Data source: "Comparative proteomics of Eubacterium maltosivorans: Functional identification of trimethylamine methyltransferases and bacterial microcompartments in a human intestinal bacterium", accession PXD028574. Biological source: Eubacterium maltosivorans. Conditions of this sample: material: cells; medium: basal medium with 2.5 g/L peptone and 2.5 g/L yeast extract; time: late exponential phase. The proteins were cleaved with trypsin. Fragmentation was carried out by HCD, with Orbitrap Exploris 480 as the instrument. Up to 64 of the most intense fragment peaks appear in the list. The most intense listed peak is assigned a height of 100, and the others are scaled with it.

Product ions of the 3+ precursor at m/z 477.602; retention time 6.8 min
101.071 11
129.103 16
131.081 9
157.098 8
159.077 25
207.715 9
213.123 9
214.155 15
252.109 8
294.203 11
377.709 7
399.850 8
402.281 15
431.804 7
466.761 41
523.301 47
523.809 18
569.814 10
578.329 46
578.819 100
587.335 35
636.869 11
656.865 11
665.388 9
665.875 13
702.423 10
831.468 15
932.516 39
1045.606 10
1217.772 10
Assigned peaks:
ion	m/z
imm Q	101.071
internal GV-CO	129.103
a2	131.081
internal GV	157.098
b2	159.077
y5++	294.203
y3	402.281
y8++	466.761
y9++	523.301
y10-H2O++	578.329
y10-NH3++	578.819
y10++	587.335
y11++	636.869
y12-NH3++	656.865
y12++	665.388
y6	702.423
y7	831.468
y8	932.516
y9	1045.606
Best match: TGVQITEDGKKVR
Confidence: 99%
Chemical formula: C60H107N19O21 | Calculated mass: 1429.7889 Da | Explained intensity: 80% | Protein: Large ribosomal subunit protein uL24 (rplX, A0A4P9C847) | Residues: 85-97 | Protein's organism: Eubacterium maltosivorans | Precursor neutral mass: 1429.784 Da